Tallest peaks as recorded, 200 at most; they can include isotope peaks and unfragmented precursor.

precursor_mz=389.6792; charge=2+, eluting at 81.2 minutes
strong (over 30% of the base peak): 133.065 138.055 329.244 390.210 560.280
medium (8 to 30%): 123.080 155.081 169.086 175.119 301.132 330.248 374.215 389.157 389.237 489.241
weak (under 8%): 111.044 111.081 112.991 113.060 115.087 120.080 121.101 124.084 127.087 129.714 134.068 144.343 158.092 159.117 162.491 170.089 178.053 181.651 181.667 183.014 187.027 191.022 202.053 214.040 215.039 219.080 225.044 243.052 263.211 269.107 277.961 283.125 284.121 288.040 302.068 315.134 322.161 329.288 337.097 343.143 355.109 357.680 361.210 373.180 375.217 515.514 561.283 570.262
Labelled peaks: y1 = 175.119, y3 = 374.215, y4 = 489.241, y5 = 560.280, b2 = 219.080, y1-NH3 = 158.092, b2-CH4SO = 155.081, p-CH4SO++ = 357.680, y3 isotope = 375.217, y5 isotope = 561.283
Sequence: AM(+15.99)ADQAR
Assignment confidence: good
Runners-up: -
Modified residues: oxidation on M2
Molecular formula: C29H51N11O12S
Intensity explained: 19%
Protein match: RNA polymerase sigma factor SigA (sigA, P9WGI1)
Protein's organism: Mycobacterium tuberculosis
Order not fixed by the main ion series: A1-M2, Q5-A6

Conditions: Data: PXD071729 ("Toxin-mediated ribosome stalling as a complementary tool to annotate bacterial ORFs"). Species: Mycobacterium tuberculosis H37Rv. Digested with trypsin. MS used: Orbitrap Eclipse.